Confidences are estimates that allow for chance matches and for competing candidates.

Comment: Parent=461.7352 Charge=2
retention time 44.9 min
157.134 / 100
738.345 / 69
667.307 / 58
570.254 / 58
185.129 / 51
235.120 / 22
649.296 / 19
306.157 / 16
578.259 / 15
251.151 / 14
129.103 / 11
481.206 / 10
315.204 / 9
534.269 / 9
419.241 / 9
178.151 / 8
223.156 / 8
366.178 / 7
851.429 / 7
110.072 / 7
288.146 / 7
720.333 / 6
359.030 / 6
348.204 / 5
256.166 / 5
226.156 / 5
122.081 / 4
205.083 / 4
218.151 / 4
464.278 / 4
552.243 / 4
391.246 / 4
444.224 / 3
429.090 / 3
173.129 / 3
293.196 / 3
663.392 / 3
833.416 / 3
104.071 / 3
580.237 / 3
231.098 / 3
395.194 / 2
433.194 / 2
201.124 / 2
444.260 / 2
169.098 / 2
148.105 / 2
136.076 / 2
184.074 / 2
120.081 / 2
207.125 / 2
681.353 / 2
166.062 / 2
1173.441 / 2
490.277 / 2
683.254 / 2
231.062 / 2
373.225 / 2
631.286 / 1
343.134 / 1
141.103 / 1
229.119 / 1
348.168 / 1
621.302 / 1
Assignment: ALAPHLDDA
Estimated confidence: almost certain
Alternatives: n/a
Modifications: none | Elemental formula: C40H63N11O14 | Backbone bonds with an ion: 7 of 8 | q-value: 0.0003 | Species: Homo sapiens | Residues whose order the peaks leave open: L6-D7
Ion assignments: 205.083 y2 | 433.194 y4 | 570.254 y5 | 667.307 y6 | 738.345 y7 | 851.429 y8 | 185.129 b2 | 256.166 b3 | 490.277 b5 | 833.416 b8 | 552.243 y5-H2O | 649.296 y6-H2O | 720.333 y7-H2O | 157.134 a2 | 141.103 AP-CO internal | 169.098 AP internal | 201.124 LD-CO internal | 207.125 PH-CO internal | 223.156 HL-CO internal | 229.119 LD internal | 231.062 DD internal | 235.120 PH internal | 251.151 HL internal | 306.157 APH internal | 348.204 PHL internal | 366.178 HLD internal | 419.241 LAPH internal | 481.206 HLDD internal | 578.259 PHLDD internal | 110.072 immonium H

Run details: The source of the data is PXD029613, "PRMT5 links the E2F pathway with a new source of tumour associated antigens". Sampled organism(s): Homo sapiens. Conditions of this sample: strain: HCT116; material: colon cancer cells. No protease step here; the peptides were measured undigested. Acquisition instrument: Orbitrap Fusion Lumos.